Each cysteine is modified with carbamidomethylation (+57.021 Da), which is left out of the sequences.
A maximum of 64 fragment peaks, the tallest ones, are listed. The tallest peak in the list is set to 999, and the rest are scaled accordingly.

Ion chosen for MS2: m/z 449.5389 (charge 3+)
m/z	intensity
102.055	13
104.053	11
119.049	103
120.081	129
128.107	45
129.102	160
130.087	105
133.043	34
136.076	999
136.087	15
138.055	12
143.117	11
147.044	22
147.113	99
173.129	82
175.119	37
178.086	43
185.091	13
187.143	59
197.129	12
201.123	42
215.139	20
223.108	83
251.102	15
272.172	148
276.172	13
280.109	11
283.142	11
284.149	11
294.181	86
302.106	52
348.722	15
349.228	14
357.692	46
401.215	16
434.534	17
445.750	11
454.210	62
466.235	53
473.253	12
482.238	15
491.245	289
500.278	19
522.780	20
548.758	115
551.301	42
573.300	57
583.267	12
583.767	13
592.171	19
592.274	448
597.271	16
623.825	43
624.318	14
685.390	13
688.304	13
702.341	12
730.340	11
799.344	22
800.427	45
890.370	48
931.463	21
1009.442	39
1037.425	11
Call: YSDEREICFK
Confidence: very high
Also possible: none
Modified residues: only the fixed ones; Formula: C58H87N15O20S; Theoretical neutral mass: 1345.5973 Da; Precursor error: -1.8 ppm; Share of listed intensity explained: 66%; Cleavages seen: 7 of 9; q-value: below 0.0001; Organism: Liquorilactobacillus hordei; Observed mass: 1345.595 Da; Order taken from the database: E4-E6
Peaks accounted for: 102.055: imm E, 120.081: imm F, 129.102: y1-H2O, 130.087: y1-NH3, 133.043: imm C(cam), 136.076: imm Y, 147.113: y1, 223.108: a2, 251.102: b2, 276.172: y2-H2O, 284.149: y4²⁺, 294.181: y2, 454.210: y3, 482.238: y7-H2O²⁺, 491.245: y7²⁺, 548.758: y8²⁺, 583.267: y9-H2O²⁺, 583.767: y9-H2O²⁺ 13C, 592.274: y9²⁺

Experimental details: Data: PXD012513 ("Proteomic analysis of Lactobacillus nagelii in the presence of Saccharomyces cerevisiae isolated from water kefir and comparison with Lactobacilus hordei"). Sample conditions: organism: Liquorilactobacillus hordei; strain: TMW 1.1822; material: whole culture cells; treatment: none (single culture); time: 10 hour; medium: water kefir medium. Proteolysis was carried out with trypsin. The spectra come from Q Exactive HF, and fragmentation was by HCD.